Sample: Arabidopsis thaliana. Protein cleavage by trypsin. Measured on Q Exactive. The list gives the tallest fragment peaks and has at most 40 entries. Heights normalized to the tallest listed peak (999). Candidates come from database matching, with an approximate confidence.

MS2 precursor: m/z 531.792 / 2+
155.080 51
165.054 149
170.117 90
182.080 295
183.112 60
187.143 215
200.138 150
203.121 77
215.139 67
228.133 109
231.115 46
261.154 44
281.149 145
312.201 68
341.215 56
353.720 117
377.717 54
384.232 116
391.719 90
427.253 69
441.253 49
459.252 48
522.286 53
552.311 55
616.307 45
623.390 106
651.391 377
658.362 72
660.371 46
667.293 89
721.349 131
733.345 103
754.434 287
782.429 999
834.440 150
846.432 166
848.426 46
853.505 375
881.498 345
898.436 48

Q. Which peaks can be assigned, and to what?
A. 182.080 (y(1) +Y), 281.149 (y(2) +V), 228.133 (b(2) +LN), 384.232 (b(3) +R), 651.391 (b(6) +PGI), 782.429 (b(7) +M), 391.719 (b(7)^2), 881.498 (b(8) +V), 441.253 (b(8)^2), 200.138 (a(2)), 754.434 (a(7)), 853.505 (a(8)), 155.080 (int PG), 203.121 (int MV-CO), 231.115 (int MV)

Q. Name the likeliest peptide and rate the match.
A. {"LNRPGIMVY": "firm"}

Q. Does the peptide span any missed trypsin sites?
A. Missed sites: 0.

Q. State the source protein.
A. Dihydroxy-acid dehydratase, chloroplastic (DHAD, Q9LIR4), residues 187 to 195; the same sequence is also encoded elsewhere (other genes: 1).